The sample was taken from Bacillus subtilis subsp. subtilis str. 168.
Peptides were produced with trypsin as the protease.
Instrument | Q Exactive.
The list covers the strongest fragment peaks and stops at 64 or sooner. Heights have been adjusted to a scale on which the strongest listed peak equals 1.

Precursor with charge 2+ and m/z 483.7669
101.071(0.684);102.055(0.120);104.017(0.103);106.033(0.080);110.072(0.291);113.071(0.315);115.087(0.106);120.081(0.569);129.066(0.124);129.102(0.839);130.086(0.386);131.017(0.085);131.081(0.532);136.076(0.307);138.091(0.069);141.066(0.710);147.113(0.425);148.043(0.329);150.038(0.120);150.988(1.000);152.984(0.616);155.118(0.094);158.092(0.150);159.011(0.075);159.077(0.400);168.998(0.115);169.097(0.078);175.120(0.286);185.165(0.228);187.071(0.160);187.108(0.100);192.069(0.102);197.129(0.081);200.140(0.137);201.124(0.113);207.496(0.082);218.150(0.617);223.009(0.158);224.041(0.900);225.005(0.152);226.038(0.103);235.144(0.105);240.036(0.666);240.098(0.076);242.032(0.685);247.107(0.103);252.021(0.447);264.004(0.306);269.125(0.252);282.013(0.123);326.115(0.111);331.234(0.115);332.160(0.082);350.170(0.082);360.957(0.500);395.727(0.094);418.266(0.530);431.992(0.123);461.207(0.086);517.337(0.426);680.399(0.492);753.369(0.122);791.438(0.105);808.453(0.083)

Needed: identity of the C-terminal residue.
K, lysine.

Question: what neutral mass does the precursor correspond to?
965.519 Da, obtained as 2 × (m/z − 1.00728).

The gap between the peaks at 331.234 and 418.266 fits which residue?
The separation is 87.032, consistent with serine (S) at residue mass 87.032.

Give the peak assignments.
mz,ion
147.113,y1 +K
218.150,y2 +A
331.234,y3 +I
418.266,y4 +S
517.337,y5 +V
680.399,y6 +Y
808.453,y7 +Q
159.077,b2 +GT
129.102,y1-H2O
130.086,y1-NH3
200.140,y2-H2O
201.124,y2-NH3
791.438,y7-NH3
395.727,y7-H2O(2+)
141.066,b2-H2O
269.125,b3-H2O
131.081,a2
332.160,internal-YVS-H2O
350.170,internal-YVS
101.071,imm(Q)
136.076,imm(Y)

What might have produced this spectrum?
GTQYVSIAK [0.99]